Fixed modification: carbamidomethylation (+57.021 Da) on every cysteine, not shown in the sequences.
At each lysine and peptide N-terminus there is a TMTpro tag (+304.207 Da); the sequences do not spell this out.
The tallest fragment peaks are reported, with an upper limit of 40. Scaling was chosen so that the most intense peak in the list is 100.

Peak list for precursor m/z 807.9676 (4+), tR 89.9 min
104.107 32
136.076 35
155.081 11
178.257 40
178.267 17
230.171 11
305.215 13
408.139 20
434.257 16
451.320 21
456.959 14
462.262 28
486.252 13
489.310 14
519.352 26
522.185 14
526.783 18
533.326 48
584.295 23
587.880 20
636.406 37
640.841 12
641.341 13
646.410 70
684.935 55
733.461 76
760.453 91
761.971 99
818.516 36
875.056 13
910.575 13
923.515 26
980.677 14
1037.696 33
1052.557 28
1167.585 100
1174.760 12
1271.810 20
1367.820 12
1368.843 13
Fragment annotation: y1 +K (451.320), y3 +PK (980.677), y4 +G (1037.696), y4(2+) (519.352), y5 +H (1174.760), y5(2+) (587.880), y6 +P (1271.810), y6(2+) (636.406), y7(2+) +P (684.935), y7(3+) (456.959), y8(2+) +P (733.461), y8(3+) (489.310), y9(2+) +G (761.971), y10(2+) +I (818.516), y11(2+) +L (875.056), y12(2+) +A (910.575), b1 +E (434.257), b2 +V (533.326), b3 +I (646.410), b4 +N (760.453), b5 +Y (923.515), b6 +E (1052.557), b7 +D (1167.585), int GP (155.081), int YED (408.139), int NYED (522.185), imm Y (136.076), whole tag (305.215)
Peptide candidates:
* EVINYEDIEALIGPPPHGPKK [high]
Intensity explained: 81%; Cleavages seen: 18 of 20; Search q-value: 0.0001; Species: Mus musculus; Order not fixed by the main ion series: I8-E9, P19-K20

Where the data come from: Biological source: Mus musculus. Sample conditions: material: heart. Digested with trypsin. These are HCD spectra acquired on Orbitrap Fusion Lumos.